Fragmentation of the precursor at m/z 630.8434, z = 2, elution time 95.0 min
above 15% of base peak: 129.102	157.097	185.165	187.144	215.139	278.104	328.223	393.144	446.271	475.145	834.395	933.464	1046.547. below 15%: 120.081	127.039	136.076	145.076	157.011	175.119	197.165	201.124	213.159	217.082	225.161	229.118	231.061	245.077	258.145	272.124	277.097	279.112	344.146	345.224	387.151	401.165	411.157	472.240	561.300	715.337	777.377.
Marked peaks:
446.271  y4
561.300  y5 +D
777.377  y7 +SE
834.395  y8 +G
933.464  y9 +V
1046.547  y10 +I
215.139  b2 +TL
328.223  b3 +I
187.144  a2
129.102  int VG-CO
157.097  int VG
185.165  int IV-CO
201.124  int DL-CO
213.159  int IV
217.082  int SE
229.118  int DL
245.077  int ED
Putative peptide: TLIVGSEDLGRT
ID confidence: secure, 99%
PTMs: none
Molecular formula: C53H93N15O20
Calculated monoisotopic mass: 1259.6721 Da
Precursor error: +0.1 ppm
Matched intensity: 67%
Cleavages seen: 6 of 11
Termini: one end was not made by the enzyme
Order not fixed by the main ion series: T1-L2, S6-E7, L9-T12

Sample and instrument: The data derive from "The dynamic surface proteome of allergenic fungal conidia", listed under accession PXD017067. Sample conditions: strain: CEA10; material: resting conidia. Proteolysis was carried out with trypsin. Instrument = Q Exactive.